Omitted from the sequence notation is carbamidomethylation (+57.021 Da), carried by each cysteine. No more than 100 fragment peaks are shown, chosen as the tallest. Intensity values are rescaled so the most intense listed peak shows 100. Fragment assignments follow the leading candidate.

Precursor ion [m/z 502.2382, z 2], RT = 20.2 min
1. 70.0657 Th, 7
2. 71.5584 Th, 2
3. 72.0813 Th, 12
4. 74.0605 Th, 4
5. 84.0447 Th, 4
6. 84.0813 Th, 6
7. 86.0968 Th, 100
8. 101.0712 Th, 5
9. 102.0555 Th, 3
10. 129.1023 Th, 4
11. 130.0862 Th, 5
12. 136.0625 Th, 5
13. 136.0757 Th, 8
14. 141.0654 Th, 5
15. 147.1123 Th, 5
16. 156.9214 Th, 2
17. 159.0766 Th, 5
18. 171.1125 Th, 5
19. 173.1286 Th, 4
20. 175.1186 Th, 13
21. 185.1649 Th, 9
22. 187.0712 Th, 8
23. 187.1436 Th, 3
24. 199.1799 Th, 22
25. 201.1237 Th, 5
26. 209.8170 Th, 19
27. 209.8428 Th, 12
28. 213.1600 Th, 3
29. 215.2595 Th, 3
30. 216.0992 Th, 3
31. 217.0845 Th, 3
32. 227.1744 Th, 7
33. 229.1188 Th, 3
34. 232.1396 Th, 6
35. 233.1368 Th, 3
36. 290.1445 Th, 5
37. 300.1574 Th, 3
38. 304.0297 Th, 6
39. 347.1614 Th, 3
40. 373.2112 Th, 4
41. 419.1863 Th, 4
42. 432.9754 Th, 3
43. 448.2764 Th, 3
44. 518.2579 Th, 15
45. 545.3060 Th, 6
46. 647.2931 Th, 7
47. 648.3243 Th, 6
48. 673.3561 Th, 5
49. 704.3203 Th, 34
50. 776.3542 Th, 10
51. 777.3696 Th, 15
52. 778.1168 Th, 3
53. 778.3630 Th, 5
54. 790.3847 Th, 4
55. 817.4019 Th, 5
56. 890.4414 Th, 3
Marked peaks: 175.1186 y(1) | 290.1445 y(2) | 419.1863 y(3) | 518.2579 y(4) | 647.2931 y(5) | 704.3203 y(6) | 817.4019 y(7) | 187.0712 b(2) | 300.1574 b(3) | 159.0766 a(2) | 171.1125 int(LG) | 201.1237 int(DL-CO) | 229.1188 int(DL) | 72.0813 immonium V | 84.0447 immonium E-H2O | 86.0968 immonium L/I | 102.0555 immonium E
Leading candidate: ADLGEVEDR (99%)
Modifications: none
Chemical formula: C40H66N12O18
Error: +0.0 ppm
Bonds covered: 7 of 8
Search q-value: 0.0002
Protein's organism: Toxoplasma gondii
Observed mass: 1002.462 Da
Residues whose order the peaks leave open: A1-D2

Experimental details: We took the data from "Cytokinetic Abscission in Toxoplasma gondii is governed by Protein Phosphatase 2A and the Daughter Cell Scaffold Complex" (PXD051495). Sample species: Toxoplasma gondii. Digestion was done with trypsin. MS/MS acquired on Q Exactive HF.